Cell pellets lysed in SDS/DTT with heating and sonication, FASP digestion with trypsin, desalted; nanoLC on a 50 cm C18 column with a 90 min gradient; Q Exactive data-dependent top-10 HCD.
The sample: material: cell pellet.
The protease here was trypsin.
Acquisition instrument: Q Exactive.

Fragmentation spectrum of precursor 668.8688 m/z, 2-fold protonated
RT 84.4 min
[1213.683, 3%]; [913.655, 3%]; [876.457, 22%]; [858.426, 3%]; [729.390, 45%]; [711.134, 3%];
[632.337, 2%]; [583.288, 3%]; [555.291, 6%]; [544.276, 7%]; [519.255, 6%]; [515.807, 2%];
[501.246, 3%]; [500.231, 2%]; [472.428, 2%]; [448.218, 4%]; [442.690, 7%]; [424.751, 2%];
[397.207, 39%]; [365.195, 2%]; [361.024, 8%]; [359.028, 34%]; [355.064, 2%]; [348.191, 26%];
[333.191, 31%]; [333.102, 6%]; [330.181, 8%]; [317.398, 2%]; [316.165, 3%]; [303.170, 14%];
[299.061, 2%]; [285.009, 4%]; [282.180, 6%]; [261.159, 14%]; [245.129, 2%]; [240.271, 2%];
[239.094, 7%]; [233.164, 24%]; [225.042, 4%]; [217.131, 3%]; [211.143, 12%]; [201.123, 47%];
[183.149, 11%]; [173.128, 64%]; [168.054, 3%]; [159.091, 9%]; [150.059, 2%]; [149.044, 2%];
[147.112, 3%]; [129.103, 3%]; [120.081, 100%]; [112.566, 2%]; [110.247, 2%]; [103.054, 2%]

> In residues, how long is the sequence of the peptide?
It has 11 residues.

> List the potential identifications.
SLFLFPLADWK [near certain, 99%]

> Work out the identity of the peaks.
147.112 y1
333.191 y2
448.218 y3
519.255 y4
632.337 y5
729.390 y6
365.195 y6²⁺
876.457 y7
201.123 b2
348.191 b3
129.103 y1-H2O
316.165 y2-NH3
501.246 y4-H2O
330.181 b3-H2O
173.128 a2
183.149 internal PL-CO
211.143 internal PL
217.131 internal FP-CO
233.164 internal LF-CO
245.129 internal FP
261.159 internal LF
282.180 internal PLA
397.207 internal PLAD
583.288 internal PLADW
120.081 imm(F)
159.091 imm(W)

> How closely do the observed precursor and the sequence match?
Computed m/z 668.8686, giving +0.3 ppm error.

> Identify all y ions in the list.
y1, y2, y3, y4, y5, y6 and y7.